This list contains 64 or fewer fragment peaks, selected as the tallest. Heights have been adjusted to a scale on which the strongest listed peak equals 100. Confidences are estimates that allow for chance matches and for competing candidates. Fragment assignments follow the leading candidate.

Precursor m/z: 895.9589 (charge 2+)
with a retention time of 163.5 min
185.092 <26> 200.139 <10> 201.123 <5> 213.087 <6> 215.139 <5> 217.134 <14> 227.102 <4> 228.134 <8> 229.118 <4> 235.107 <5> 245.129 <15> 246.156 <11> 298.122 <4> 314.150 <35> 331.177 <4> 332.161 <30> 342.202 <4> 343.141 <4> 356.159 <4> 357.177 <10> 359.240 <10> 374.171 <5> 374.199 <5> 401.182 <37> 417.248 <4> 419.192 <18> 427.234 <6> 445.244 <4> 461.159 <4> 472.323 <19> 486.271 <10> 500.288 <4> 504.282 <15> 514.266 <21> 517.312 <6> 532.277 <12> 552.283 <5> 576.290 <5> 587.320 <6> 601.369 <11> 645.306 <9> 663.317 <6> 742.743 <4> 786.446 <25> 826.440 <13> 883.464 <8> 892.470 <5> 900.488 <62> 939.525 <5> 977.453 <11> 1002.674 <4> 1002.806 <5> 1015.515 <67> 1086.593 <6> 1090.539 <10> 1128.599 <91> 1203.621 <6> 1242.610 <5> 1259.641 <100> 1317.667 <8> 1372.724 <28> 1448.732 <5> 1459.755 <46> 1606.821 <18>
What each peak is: 185.092 [b2]; 201.123 [int SL]; 217.134 [int PF-28]; 229.118 [int LD]; 235.107 [int FS]; 245.129 [int PF]; 246.156 [y2]; 314.150 [b3-18]; 332.161 [b3]; 359.240 [y3]; 401.182 [b4-18]; 419.192 [b4]; 445.244 [int PFSL]; 472.323 [y4]; 504.282 [a5]; 514.266 [b5-18]; 532.277 [b5]; 601.369 [y5]; 645.306 [b6-18]; 663.317 [b6]; 786.446 [y7]; 883.464 [y8-17]; 900.488 [y8]; 1015.515 [y9]; 1128.599 [y10]; 1242.610 [y11-17]; 1259.641 [y11]; 1372.724 [y12]; 1459.755 [y13]; 1606.821 [y14]
Proposed peptide: SPFSLMLDNGQEILAR, 0.99
PTMs: none
Molecular formula: C78H127N21O25S
Error: -0.0 ppm
Intensity explained: 79%
Bonds covered: 12 of 15
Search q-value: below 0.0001

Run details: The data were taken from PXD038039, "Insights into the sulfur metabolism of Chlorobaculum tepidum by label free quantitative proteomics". Sampled organism(s): Chlorobaculum tepidum TLS. The sample: material: whole cell lysate; time: 40 hours post incubation. enzyme=trypsin. Fragmentation | HCD.